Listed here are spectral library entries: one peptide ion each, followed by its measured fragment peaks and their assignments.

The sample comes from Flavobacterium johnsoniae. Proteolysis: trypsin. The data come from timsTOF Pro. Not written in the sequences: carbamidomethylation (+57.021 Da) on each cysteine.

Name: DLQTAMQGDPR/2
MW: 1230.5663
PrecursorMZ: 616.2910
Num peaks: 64
230.113 155 QT internal
261.149 58
272.172 500 y2
273.168 246
275.200 112
318.173 250
328.131 87
357.179 88 b3
383.197 78
387.203 61 y3
404.218 90
404.696 76
412.216 73
415.165 214
438.208 99 y8++
441.193 59 b4-NH3
444.217 166 y4
445.227 87
472.210 49
472.606 48
472.985 75
474.198 102
484.770 151
501.266 75 a5
503.200 100
511.251 199 b5-H2O
525.287 117
528.249 61
529.257 87 b5
561.257 56
563.739 126
572.279 320 y5
594.747 97
596.312 65
606.755 155
607.278 124 precursor-H2O++
607.790 126
608.301 95
614.217 99
617.974 116
618.829 44
660.303 78 b6
686.249 58
703.310 338
703.326 399 y6
733.165 65
748.396 71
759.330 83
774.356 343 y7
774.370 194
831.427 87
859.350 99
860.390 48
867.950 119
875.401 999 y8
898.410 66
943.389 48 b9-NH3
968.367 49
970.408 49
986.431 58 y9-NH3
1003.458 59 y9
1004.442 42
1004.474 88
1047.015 58
Confidence: 99%

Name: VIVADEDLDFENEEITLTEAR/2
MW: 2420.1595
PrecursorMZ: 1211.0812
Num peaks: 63
286.138 47 VAD internal
375.196 118 y3
428.209 12
431.137 55
455.179 32
473.191 26
476.244 298 y4
514.251 26
557.235 55
579.240 18
588.310 67 y10++
589.330 82 y5
601.284 24
627.335 26 b6
629.335 24
639.314 16
643.288 32
668.393 47
690.383 124 y6
699.365 11
742.372 65 b7
744.364 35
746.379 24
758.327 26
772.345 36
803.455 38 y7
827.445 20
828.466 39
871.401 20
899.440 32
934.505 28
934.534 28
970.462 18 b9
971.475 58
1035.324 26
1046.974 29 y18-NH3++
1055.481 44 y18++
1055.988 94 y18++ 13C
1061.545 22 y9
1068.573 17
1097.500 38
1110.042 38
1118.552 38
1176.583 24
1194.592 40
1201.295 14
1201.613 19
1203.519 20
1215.061 11
1216.292 21
1247.588 21
1265.674 40
1286.638 22 y11-H2O
1304.661 22
1447.940 45
1453.549 22
1491.661 19
1494.714 24
1566.718 18 y13
2209.015 107 y19
2403.146 156
2420.167 999
2424.134 618
Confidence: 99%

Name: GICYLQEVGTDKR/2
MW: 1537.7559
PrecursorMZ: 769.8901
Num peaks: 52
250.156 17
301.158 13
303.210 41 y2
331.140 44 b3
333.138 18
399.210 13
418.130 13
456.206 10
458.235 15 y8-NH3++
459.269 11
474.236 12
494.207 65 b4
496.213 11
497.199 29
514.222 13
519.294 11 y4
519.370 14
520.298 16
522.199 10
576.307 24 y5
604.819 16 y10++
605.315 19 y10++ 13C
608.308 20
632.326 31
658.339 12 y6-NH3
675.371 18 y6
676.325 12 y11-NH3++
676.382 24
677.258 29
684.839 34 y11++
685.338 35 y11++ 13C
685.830 27
704.324 11
709.351 14
735.357 30 b6
737.392 18
746.854 10
760.872 36 precursor-H2O++
804.424 36 y7
834.361 11
847.374 10 b7-NH3
848.381 18
914.474 28 y8-H2O
932.480 118 y8
932.521 11
946.441 13 b8-NH3
1045.568 57 y9
1051.539 12
1209.647 22
1323.690 11
1538.764 999 precursor
1541.781 57
Confidence: 99%

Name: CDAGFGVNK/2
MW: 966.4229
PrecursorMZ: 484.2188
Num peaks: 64
226.117 32
230.059 98
244.127 52 y2-NH3
248.066 46 a2
258.054 26 b2-H2O
261.152 186 y2
262.115 44
276.063 159 b2
286.047 27
330.075 43
331.074 26
332.083 37
333.191 32
347.099 141 b3
358.117 99
359.133 33
360.100 27
360.211 50
360.221 56 y3
369.080 25
385.152 24
386.115 29 b4-H2O
387.097 64
400.214 31 y4-NH3
404.123 77 b4
404.229 70
417.206 46
417.245 367 y4
431.174 24
432.228 27
448.185 34
458.171 26
458.199 31
475.722 41
476.172 30
502.222 27
506.171 48
519.258 29
523.200 34
524.199 36
528.252 26
533.168 65
547.248 69
564.314 250 y5
566.324 92
580.217 28 a6
586.297 32
590.205 41 b6-H2O
591.188 85
604.302 69 y6-NH3
608.210 67 b6
621.334 661 y6
661.262 37
663.262 25
680.284 31
689.276 37 b7-H2O
692.371 999 y7
702.347 40
789.389 66 y8-H2O
790.365 65 y8-NH3
807.400 451 y8
931.411 42
949.410 175
967.434 102
Confidence: 99%

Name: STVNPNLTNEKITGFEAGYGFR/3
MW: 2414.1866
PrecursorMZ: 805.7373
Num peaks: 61
270.143 73 b3-H2O
288.151 14 b3
299.134 13
357.179 23
374.204 13 a4
384.187 29 b4-H2O
402.197 161 b4
499.247 11 b5
543.277 13
552.764 10 y10++
553.260 11 y10++ 13C
595.268 14
599.294 58 y5
670.330 79 y6
672.846 10
698.361 11 b13-NH3++
726.377 18 b7
727.370 16
797.417 17
799.369 34 y7
799.732 35 precursor-H2O+++
800.064 59 precursor-NH3+++
801.077 12
827.429 12 b8
909.450 12
946.439 18 y8
1003.457 66 y9
1054.507 18
1104.511 48 y10
1311.690 31 b12
1345.684 30 y12
1396.705 12
1412.743 19 b13
1415.739 13
1586.772 28
1616.827 16 b15
1689.825 95 y15
1746.875 22
1799.890 13 b17-NH3
1802.903 22 y16
1818.980 15
1916.941 29 y17
1916.961 31
1927.931 16
1995.975 30 y18-H2O
2014.005 999 y18
2017.005 30
2110.027 47 y19-H2O
2128.048 516 y19
2132.064 26
2139.009 31
2142.032 12
2209.091 15 y20-H2O
2227.119 290 y20
2238.071 19
2328.146 15 y21
2339.128 67
2380.157 28
2400.188 43
2415.200 679 precursor
2421.109 11
Confidence: 99%